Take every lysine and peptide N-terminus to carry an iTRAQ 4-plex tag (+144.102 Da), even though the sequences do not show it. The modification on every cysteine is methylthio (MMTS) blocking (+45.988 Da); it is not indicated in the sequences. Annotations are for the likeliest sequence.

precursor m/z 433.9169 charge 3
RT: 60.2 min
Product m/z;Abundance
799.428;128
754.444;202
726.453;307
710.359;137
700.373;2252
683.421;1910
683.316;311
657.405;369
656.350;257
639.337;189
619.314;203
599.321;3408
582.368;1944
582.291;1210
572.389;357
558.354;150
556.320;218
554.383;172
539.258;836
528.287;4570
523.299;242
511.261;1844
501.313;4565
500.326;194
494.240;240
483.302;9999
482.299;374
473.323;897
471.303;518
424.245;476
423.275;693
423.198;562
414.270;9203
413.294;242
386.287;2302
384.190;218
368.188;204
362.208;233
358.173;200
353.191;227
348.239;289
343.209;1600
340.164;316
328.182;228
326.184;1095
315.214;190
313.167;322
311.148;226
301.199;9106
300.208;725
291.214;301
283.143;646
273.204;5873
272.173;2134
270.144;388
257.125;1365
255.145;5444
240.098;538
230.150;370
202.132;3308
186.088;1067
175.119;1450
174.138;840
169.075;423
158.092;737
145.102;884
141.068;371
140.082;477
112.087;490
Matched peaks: 175.119 y1, 272.173 y2, 343.209 y3, 528.287 y5, 599.321 y6, 700.373 y7, 799.428 y8, 202.132 b1, 301.199 b2, 501.313 b4, 158.092 y1-NH3, 255.145 y2-NH3, 326.184 y3-NH3, 511.261 y5-NH3, 582.291 y6-NH3, 483.302 b4-H2O, 582.368 b5-H2O, 683.421 b6-H2O, 754.444 b7-H2O, 174.138 a1, 273.204 a2, 386.287 a3, 473.323 a4, 186.088 internal AN, 257.125 internal ANA, 358.173 internal TANA, 112.087 imm(R-NH3)
Candidate peptides: {"GVISVTANAAPR": "99%"}
Mods: only the fixed ones; Error: -10.7 ppm; Matched intensity: 75%; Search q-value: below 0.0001; Organism: Acidithiobacillus ferrooxidans; Measured neutral mass: 1298.729 Da; Order taken from the database: I3-S4, N8-A9

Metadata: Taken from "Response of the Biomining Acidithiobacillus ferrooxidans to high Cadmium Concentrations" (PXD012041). Sample origin: Acidithiobacillus ferrooxidans ATCC 53993. The sample: strain: ATCC 53993; material: cells; itraq mix: control (114), adapted to 100 mM CdSO4 (115), 60 min shock in 75 mM CdSO4 (116). Protease used: trypsin. The peptides were measured on TripleTOF 5600.